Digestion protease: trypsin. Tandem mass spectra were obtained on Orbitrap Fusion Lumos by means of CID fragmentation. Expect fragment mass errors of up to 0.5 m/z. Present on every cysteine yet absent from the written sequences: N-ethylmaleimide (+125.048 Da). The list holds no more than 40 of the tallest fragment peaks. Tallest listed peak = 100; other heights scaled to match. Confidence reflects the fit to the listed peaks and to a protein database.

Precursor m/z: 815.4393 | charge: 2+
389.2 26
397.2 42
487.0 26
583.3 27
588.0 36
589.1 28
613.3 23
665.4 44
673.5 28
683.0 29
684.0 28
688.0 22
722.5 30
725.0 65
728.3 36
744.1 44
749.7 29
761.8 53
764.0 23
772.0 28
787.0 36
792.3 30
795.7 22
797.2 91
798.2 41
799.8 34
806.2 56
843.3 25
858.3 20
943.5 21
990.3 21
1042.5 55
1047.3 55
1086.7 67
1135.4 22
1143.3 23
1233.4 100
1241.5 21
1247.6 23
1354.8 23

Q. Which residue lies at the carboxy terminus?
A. K, lysine.

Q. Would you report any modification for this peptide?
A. Negative.

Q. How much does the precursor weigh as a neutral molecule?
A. It comes to 1628.864 Da, via (m/z − 1.00728) × 2.

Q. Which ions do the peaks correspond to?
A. 806.2 = precursor-H2O^2, 1047.3 = y9, 787.0 = y14^2 or b8, 728.3 = y6, 583.3 = b6, 389.2 = y3, 843.3 = y7, 1247.6 = y11, 613.3 = y5-H2O, 1354.8 = b13, 990.3 = y8, 1241.5 = b12

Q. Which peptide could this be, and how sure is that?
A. GLIVAEGFDPEIIEK (very high, 99%)

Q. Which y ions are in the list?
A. y3, y6, y7, y8, y9 and y11.

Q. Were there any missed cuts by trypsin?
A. Missed cleavages: none.